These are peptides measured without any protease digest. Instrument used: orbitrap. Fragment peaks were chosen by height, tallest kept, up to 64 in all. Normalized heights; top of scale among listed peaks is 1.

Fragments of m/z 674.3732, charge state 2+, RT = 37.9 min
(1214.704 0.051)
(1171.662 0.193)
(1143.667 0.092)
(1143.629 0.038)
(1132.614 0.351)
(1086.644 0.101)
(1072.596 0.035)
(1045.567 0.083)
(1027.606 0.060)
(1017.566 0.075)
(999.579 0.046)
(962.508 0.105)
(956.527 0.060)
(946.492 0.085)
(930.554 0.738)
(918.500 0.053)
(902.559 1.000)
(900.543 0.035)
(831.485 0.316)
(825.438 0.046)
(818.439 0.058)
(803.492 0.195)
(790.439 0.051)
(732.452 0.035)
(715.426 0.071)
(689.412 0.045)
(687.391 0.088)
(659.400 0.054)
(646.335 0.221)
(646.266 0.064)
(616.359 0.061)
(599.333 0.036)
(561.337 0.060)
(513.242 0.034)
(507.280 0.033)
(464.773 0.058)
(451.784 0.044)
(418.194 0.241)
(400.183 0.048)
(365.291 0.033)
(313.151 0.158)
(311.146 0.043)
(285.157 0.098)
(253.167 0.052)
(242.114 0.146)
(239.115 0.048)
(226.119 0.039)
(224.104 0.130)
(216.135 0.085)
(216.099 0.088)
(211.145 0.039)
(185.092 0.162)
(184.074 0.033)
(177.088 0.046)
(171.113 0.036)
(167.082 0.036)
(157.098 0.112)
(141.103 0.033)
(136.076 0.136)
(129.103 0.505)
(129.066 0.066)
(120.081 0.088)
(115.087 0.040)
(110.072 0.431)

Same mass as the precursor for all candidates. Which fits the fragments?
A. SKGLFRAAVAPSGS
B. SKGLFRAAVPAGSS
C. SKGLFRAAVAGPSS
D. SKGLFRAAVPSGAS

D, which is SKGLFRAAVPSGAS.

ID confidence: 98%
Matched peaks: 120.081: immonium F, 177.088: y2, 216.099: y3-H2O, 216.135: b2, 224.104: int PSG-H2O, 242.114: int PSG, 313.151: int PSGA, 400.183: y5-H2O, 418.194: y5, 689.412: b6, 803.492: a8, 831.485: b8, 902.559: a9, 930.554: b9, 962.508: y10, 1027.606: b10, 1132.614: y12, 1143.667: a12, 1171.662: b12